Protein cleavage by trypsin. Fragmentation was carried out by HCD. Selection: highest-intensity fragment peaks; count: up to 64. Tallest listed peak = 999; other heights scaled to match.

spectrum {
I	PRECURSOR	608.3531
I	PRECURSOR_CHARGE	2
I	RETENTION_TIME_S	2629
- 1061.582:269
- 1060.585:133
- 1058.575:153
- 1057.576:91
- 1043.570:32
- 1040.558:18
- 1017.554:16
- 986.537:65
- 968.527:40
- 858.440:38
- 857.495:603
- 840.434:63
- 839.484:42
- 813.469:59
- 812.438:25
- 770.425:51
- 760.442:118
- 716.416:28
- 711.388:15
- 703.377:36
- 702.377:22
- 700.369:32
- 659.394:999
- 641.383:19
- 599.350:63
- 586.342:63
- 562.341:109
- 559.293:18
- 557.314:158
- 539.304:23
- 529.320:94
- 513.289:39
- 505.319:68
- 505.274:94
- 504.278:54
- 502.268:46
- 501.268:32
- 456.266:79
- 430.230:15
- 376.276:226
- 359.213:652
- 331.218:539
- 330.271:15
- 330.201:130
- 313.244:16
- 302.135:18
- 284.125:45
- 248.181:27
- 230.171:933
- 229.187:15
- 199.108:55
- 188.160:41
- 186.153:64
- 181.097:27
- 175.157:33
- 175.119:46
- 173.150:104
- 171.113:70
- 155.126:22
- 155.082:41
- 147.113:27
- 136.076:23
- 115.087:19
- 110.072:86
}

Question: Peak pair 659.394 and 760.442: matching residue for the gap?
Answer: For a gap of 101.048, the match is threonine (T), with residue mass 101.048.

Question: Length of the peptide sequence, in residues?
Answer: Its length is 7 residues.

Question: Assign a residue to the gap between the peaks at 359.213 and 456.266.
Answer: Spacing 97.053 -> proline (P), residue mass 97.053.

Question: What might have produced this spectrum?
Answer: (+229.16)-EPTPGEK(+229.16)
Confidence: very strong

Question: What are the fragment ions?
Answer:
internal-PG: 155.082
internal-PT-CO: 171.113
internal-PT-H2O: 181.097
internal-PT: 199.108
tag ion: 230.171
internal-PGE: 284.125
y(4)^2: 330.201
a(1): 331.218
b(1): 359.213
y(1): 376.276
b(2): 456.266
y(2): 505.319
a(3): 529.320
b(3)-H2O: 539.304
b(3): 557.314
y(3): 562.341
precursor-H2O^2: 599.350
y(4)-H2O: 641.383
y(4): 659.394
b(5): 711.388
y(5): 760.442
a(6): 812.438
y(6)-H2O: 839.484
b(6): 840.434
y(6): 857.495